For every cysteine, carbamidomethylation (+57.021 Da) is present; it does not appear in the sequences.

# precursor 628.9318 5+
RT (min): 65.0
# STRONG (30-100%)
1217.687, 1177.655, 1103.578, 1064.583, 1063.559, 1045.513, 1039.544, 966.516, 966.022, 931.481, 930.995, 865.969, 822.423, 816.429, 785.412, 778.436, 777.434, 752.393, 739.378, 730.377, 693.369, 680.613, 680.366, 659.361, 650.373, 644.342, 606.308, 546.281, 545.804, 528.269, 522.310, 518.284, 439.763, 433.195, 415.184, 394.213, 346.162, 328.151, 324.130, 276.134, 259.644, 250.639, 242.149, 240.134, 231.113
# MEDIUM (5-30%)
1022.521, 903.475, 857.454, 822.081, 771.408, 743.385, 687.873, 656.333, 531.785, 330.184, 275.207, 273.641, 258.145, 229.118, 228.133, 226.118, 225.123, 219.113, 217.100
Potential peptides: {"HAHSILQFQFAEVKEALKQREEMLEK with an M+1 precursor": "90%"}
Mods: none | Chemical formula: C140H223N39O41S | Theoretical neutral mass: 3138.6284 Da | Cleavages seen: 13 of 25 | Source protein: Leucine-rich repeat flightless-interacting protein 1 (LRRFIP1, Q32MZ4) | Residues: 225-250 | Order taken from the database: H1-H3, F8-Q9, A11-E12, A16-K18, R20-K26
Peak identities: 217.100 = b4++ | 219.113 = int FA | 229.118 = int EV | 242.149 = int LQ | 258.145 = y2-H2O+ | 273.641 = b5++ | 276.134 = int QF | 328.151 = b3-H2O+ | 330.184 = b6++ | 346.162 = b3+ | 394.213 = b7++ | 415.184 = b4-H2O+ | 433.195 = b4+ | 518.284 = a5+ | 528.269 = b5-H2O+ | 531.785 = b9++ | 546.281 = b5+ | 644.342 = y16+++ | 659.361 = b6+ | 687.873 = y11++ | 693.369 = b18+++ | 743.385 = y12-H2O++ | 752.393 = y12++ | 816.429 = y13++ | 857.454 = y14-NH3++ | 865.969 = y14++ | 966.022 = y16++ | 966.516 = b17-H2O++ | 1039.544 = b18++ | 1045.513 = b9-NH3+ | 1103.578 = b19++

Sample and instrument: The sample material stems from Homo sapiens. Sample details: clinical group: rheumatoid arthritis; material: CD14+ monocytes; method: LC-MS/MS Q Exactive. The proteins were cleaved with trypsin. Fragmented using HCD.